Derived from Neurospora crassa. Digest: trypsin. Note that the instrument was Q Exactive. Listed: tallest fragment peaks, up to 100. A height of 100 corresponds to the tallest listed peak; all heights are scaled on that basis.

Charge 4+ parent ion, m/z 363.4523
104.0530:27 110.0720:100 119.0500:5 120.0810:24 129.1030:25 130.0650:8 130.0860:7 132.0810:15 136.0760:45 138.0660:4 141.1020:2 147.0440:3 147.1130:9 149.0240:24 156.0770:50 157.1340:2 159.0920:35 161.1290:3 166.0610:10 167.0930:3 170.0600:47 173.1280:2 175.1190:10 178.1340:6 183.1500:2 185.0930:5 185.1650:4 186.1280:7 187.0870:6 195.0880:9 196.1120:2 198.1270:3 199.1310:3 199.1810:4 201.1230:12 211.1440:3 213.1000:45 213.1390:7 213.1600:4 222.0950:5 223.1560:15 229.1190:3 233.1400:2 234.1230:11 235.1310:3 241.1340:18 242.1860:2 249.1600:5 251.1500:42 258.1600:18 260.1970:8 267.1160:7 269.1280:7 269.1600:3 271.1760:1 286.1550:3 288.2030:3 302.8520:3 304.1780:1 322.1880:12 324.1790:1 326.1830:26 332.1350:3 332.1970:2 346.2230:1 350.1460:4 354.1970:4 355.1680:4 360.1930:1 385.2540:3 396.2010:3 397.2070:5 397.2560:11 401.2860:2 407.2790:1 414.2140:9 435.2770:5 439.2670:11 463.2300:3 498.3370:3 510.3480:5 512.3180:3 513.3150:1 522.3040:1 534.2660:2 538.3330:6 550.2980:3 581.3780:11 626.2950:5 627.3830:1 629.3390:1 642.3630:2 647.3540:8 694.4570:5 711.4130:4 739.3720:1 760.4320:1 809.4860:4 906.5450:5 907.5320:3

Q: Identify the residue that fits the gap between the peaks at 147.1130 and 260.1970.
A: The residue matching the gap of 113.0840 is leucine or isoleucine (L/I), residue mass 113.0841.

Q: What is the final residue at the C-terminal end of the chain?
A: Lysine, symbol K.

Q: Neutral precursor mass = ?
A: Multiplying (m/z − 1.00728) by 4 gives a neutral mass of 1449.780 Da.

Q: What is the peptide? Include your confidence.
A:
- MYLHPDIALHLK (prob. 99%)

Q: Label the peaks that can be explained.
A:
104.0530: M immonium
110.0720: H immonium
129.1030: y1-H2O
130.0860: y1-NH3
136.0760: Y immonium
147.1130: y1
199.1310: y3 2+
242.1860: y2-H2O
260.1970: y2
267.1160: a2
302.8520: y8 3+
322.1880: int. ALH
350.1460: int. HPD
397.2070: int. PDIA
397.2560: y3
414.2140: int. YLH
463.2300: int. LHPD
522.3040: y9 2+
581.3780: y5
647.3540: int. PDIALH
694.4570: y6
809.4860: y7
906.5450: y8

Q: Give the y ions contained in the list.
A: y1, y2, y3, y5, y6, y7, y8 and y9.

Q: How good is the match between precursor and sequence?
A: The calculated value is m/z 363.4523, and the resulting error is -0.1 ppm.

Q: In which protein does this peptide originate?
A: Cullin-1 (cul-1, V5IP38), residues 278 to 289.

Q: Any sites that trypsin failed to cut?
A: Count: 0.